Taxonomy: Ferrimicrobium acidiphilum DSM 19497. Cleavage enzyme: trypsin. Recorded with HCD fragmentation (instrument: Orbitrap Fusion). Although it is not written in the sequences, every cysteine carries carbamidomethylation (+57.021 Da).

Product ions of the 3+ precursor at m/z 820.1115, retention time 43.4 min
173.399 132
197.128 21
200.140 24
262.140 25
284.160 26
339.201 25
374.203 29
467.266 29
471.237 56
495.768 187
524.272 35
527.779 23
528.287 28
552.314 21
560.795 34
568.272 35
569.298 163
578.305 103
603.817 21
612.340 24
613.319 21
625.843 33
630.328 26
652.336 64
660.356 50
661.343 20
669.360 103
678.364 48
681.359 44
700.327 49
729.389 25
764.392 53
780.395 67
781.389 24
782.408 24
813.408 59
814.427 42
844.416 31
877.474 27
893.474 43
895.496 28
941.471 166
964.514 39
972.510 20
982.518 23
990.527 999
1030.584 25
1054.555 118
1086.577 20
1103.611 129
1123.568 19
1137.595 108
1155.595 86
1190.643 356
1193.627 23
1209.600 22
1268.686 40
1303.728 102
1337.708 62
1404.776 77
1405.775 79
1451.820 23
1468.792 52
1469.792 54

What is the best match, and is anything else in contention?
* SSAKPGGDLQLTISLPLQQYVDK [very high, 99%]

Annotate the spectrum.
internal AK = 200.140, y2 = 262.140, internal PLQ = 339.201, b4 = 374.203, b10(2+) = 471.237, y8(2+) = 495.768, y4 = 524.272, b11(2+) = 527.779, y9(2+) = 552.314, b7-17 = 568.272, b12-18(2+) = 569.298, b12(2+) = 578.305, b13-18(2+) = 625.843, internal PLQQY = 630.328, y5 = 652.336, b14-18(2+) = 669.360, b14(2+) = 678.364, b8 = 700.327, y6 = 780.395, b9 = 813.408, y7 = 893.474, b18-17(2+) = 895.496, b10 = 941.471, y8-18 = 972.510, y8 = 990.527, b11 = 1054.555, y9-17 = 1086.577, y9 = 1103.611, b12-18 = 1137.595, b12 = 1155.595, y10 = 1190.643, b13 = 1268.686, y11 = 1303.728, b14-18 = 1337.708, y12 = 1404.776, y12 13C = 1405.775, b15 = 1468.792, b15 13C = 1469.792

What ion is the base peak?
m/z 990.527 is identified as y8, representing the last 8 residues (PLQQYVDK), charge 1+.

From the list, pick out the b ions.
b4, b8, b9, b10, b11, b12, b13, b14 and b15.